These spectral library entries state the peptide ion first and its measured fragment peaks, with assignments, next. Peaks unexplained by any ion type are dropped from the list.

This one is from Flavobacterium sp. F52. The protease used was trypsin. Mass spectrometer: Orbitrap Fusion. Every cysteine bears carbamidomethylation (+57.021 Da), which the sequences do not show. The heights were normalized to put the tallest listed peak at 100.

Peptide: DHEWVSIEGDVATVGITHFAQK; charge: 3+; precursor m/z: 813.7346
253.095	19	b2+
382.133	45	b3+
493.273	10	y4+
500.779	18	y9++
540.221	9	a4+
551.306	30	y10++
568.211	33	b4+
584.752	18	b10++
586.828	19	y11++
613.306	10	y5-NH3+
630.339	9	y5+
639.285	13	a5+
667.281	49	b5+
669.799	18	b12++
670.298	25	b12++ isotope
711.314	17	b13-H2O++
720.330	13	b13++
722.375	9	y14++
731.379	17	y6+
736.301	10	b6-H2O+
754.316	19	b6+
760.848	9	b14-H2O++
775.394	8	y21+++
786.901	10	y15++
787.404	15	y15++ isotope
807.731	11	precursor-H2O+++
808.056	32	precursor-NH3+++
844.463	15	y7+
886.959	24	y17++
901.483	100	y8+
936.494	18	y18++
996.444	14	b8+
1000.550	16	y9+
1029.523	24	y19++
1094.054	9	y20++
1101.599	22	y10+
1168.488	11	b10+
1172.635	12	y11+
Certainty: almost certain, 99%

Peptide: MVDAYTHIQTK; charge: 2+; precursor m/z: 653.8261
231.117	12	b2+
239.115	4	internal-TH
346.143	38	b3+
352.199	8	internal-THI
358.206	10	y3-H2O+
359.194	11	y3-NH3+
376.216	12	y3+
379.210	5	internal-HIQ
417.178	16	b4+
445.739	8	y7++
480.255	7	internal-THIQ
481.255	16	y8++
489.301	32	y4+
529.763	9	y9-H2O++
538.776	31	y9++
579.301	4	y10-H2O++
579.791	5	y10-NH3++
588.305	53	y10++
626.360	40	y5+
644.826	16	precursor-H2O++
645.315	14	precursor-NH3++
681.289	7	b6+
709.392	4	y6-H2O+
727.407	71	y6+
790.348	7	a7+
818.351	5	b7+
890.470	51	y7+
903.436	4	a8+
931.430	14	b8+
961.503	34	y8+
1058.524	7	y9-H2O+
1059.519	7	y9-H2O+ isotope
1076.535	100	y9+
1175.605	7	y10+
Certainty: almost certain, 99%

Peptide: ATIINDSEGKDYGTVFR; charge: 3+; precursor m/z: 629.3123
268.165	5	b3-H2O+
579.320	7	y5+
623.308	17	precursor-H2O+++
623.644	23	precursor-NH3+++
687.316	13	y12++
687.820	15	y12++ isotope
735.331	7	y13-H2O++
735.832	12	y13-NH3++
742.383	11	y6+
744.339	69	y13++
744.841	71	y13++ isotope
800.881	100	y14++
857.420	52	y7+
907.945	9	y16++
1042.530	4	y9+
Certainty: almost certain, 99%

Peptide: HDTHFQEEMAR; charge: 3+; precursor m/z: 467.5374
246.104	7	b4++
253.094	15	b2+
326.146	6	a3+
336.130	15	b3-H2O+
354.140	32	b3+
373.171	8	y6-H2O++
377.196	22	y3+
383.669	13	b6++
386.182	6	internal-THF
447.195	12	y7-NH3++
448.189	8	b7++
463.204	36	a4+
473.186	14	b4-H2O+
491.199	74	b4+
506.236	44	y4+
524.238	12	y8++
574.759	12	y9++
610.271	11	a5+
617.273	8	y5-H2O+
623.261	7	y10-H2O++
623.763	8	y10-NH3++
632.274	11	y10++
635.280	100	y5+
638.268	22	b5+
745.328	17	y6-H2O+
746.312	66	y6-NH3+
763.337	87	y6+
910.402	39	y7+
Certainty: almost certain, 99%

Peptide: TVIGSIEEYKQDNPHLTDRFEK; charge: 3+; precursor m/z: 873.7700
314.203	5	b3+
458.268	9	b5+
553.326	6	b6-H2O+
571.342	6	b6+
571.797	6	y9++
579.334	7	y4+
620.307	4	y10-NH3++
628.822	17	y10++
750.364	8	y12++
750.864	10	y12++ isotope
769.372	12	y19+++
769.706	27	y19+++ isotope
795.389	8	y6+
807.064	100	y20+++
840.090	11	y21+++
856.422	6	b15++
867.773	13	precursor-H2O+++
868.104	28	precursor-NH3+++
895.933	13	y14++
908.479	8	y7+
960.469	8	y15++
1024.983	27	y16++
1072.516	6	y17-H2O++
1081.550	9	y17++
1116.028	5	y18-H2O++
1125.050	10	y18++
1153.554	47	y19++
1210.097	24	y20++
1210.597	41	y20++ isotope
Certainty: almost certain, 99%